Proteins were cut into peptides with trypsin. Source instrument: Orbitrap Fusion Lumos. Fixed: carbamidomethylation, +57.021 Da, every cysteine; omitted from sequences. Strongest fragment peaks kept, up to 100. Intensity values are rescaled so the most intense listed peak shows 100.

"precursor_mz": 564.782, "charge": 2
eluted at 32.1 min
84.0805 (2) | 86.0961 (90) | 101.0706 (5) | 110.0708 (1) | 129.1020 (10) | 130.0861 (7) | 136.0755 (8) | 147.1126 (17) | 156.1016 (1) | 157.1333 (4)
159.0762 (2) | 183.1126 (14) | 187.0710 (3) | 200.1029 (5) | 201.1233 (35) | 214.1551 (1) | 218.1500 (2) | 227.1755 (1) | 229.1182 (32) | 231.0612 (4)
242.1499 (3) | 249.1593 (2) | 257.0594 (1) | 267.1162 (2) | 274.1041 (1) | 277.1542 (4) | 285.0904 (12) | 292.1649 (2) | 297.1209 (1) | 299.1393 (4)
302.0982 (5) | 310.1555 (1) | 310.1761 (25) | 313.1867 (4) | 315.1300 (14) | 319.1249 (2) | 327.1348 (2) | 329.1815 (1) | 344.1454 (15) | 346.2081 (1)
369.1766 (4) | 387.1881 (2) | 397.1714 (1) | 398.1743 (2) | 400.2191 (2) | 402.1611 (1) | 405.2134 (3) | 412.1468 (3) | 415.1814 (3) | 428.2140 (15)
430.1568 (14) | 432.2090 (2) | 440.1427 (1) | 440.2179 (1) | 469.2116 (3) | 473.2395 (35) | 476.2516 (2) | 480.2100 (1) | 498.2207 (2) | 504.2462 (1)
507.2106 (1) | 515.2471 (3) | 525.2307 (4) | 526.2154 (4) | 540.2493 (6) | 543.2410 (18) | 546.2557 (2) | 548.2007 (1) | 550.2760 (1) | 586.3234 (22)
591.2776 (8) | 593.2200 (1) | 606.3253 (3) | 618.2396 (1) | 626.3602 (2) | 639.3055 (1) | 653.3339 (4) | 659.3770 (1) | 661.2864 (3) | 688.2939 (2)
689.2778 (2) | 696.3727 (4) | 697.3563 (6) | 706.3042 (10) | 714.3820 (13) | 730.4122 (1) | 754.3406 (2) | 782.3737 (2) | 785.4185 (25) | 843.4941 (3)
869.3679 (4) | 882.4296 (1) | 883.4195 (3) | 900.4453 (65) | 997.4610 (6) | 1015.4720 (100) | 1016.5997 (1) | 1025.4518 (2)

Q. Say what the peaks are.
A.
147.1126: y1 +K
310.1761: y2 +Y
473.2395: y3 +Y
586.3234: y4 +L
714.3820: y5 +Q
785.4185: y6 +A
900.4453: y7 +D
1015.4720: y8 +D
229.1182: b2 +ID
344.1454: b3 +D
415.1814: b4 +A
543.2410: b5 +Q
129.1020: y1-H2O
130.0861: y1-NH3
292.1649: y2-H2O
697.3563: y5-NH3
882.4296: y7-H2O
883.4195: y7-NH3
997.4610: y8-H2O
397.1714: b4-H2O
525.2307: b5-H2O
526.2154: b5-NH3
201.1233: a2
387.1881: a4
515.2471: a5
159.0762: int. DA-CO
187.0710: int. DA
200.1029: int. AQ
214.1551: int. QL-CO
231.0612: int. DD
242.1499: int. QL
249.1593: int. LY-CO
277.1542: int. LY
299.1393: int. YY-CO
302.0982: int. DDA
313.1867: int. AQL
315.1300: int. DAQ
327.1348: int. YY
405.2134: int. QLY
428.2140: int. DAQL
430.1568: int. DDAQ
440.2179: int. LYY
476.2516: int. AQLY
84.0805: imm(K-NH3)
86.0961: imm(L/I)
101.0706: imm(Q)
136.0755: imm(Y)

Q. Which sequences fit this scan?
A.
  IDDAQLYYK (0.99)